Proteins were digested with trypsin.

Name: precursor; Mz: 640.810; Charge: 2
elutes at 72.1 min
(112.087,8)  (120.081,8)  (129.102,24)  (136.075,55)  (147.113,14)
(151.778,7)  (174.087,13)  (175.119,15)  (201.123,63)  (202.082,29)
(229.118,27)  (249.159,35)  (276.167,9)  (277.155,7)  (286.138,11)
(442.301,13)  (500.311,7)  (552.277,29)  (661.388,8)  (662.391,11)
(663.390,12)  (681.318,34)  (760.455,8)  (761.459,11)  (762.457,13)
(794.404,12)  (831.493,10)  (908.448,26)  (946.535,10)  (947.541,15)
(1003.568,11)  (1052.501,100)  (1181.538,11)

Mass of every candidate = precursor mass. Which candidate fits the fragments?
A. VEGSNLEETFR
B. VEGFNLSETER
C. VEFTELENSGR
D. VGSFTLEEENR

Result: A, VEGSNLEETFR.

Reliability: high
Identified fragments: 112.087 -> immonium R-NH3, 120.081 -> immonium F, 174.087 -> int. SN-CO, 175.119 -> y_1, 201.123 -> a_2, 202.082 -> int. SN, 229.118 -> b_2, 286.138 -> b_3, 552.277 -> y_4, 681.318 -> y_5, 794.404 -> y_6, 908.448 -> y_7, 1052.501 -> y_9, 1181.538 -> y_10